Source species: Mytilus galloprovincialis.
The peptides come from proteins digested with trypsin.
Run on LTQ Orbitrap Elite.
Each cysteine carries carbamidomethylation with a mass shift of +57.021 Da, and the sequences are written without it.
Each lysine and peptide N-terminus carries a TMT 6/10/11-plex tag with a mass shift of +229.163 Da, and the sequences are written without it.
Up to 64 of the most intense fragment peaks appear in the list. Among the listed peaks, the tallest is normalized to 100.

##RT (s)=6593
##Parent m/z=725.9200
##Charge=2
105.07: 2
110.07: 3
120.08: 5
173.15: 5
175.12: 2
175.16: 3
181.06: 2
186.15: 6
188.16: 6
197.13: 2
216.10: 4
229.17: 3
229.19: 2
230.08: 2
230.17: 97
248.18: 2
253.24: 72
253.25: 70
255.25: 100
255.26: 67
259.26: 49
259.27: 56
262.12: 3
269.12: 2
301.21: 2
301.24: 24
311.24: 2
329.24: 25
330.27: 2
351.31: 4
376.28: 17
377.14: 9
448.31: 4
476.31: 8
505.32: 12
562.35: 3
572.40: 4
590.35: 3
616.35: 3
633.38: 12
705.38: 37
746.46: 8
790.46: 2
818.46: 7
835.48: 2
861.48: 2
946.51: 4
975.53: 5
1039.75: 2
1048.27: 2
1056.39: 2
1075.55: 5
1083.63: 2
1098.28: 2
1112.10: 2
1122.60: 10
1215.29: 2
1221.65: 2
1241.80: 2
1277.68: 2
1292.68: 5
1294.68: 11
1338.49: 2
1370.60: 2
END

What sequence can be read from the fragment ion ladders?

The precursor m/z of 725.9200 at charge 2+ translates to a neutral mass of 1449.825 Da.

y ions: C-terminus first, starting mass water plus a proton (19.018):
y1 376.28: +357.26 = K(+229.16)
y2 505.32: +129.04 = E
y3 633.38: +128.06 = Q
y4 746.46: +113.08 = L/I
y5 861.48: +115.02 = D
y6 975.53: +114.05 = N
y7 1122.60: +147.07 = F
Last y -> MH+ (whole peptide): 328.23 = V with the terminal +229.16

We read the b series from the N-terminus, starting from a proton (1.007):
b1 329.24: +328.23 = V with the terminal +229.16
b2 476.31: +147.07 = F
b3 590.35: +114.04 = N
b4 705.38: +115.03 = D
b5 818.46: +113.08 = L/I
Last b ion to whole peptide (MH+, less water): 614.36 = a stretch that the mass alone does not identify

Matched to VFNDLQEK, 1449.823 Da calc. The masses do not tell L from I, so that choice is not read from the ladders.

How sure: confident, 99%
Explained peaks: {"120.08": "imm(F)", "230.17": "cleaved tag", "301.24": "a1", "329.24": "b1", "376.28": "y1", "377.14": "int. FND", "448.31": "a2", "476.31": "b2", "505.32": "y2", "562.35": "a3", "590.35": "b3", "616.35": "y3-NH3", "633.38": "y3", "705.38": "b4", "746.46": "y4", "790.46": "a5", "818.46": "b5", "861.48": "y5", "975.53": "y6", "1122.60": "y7"}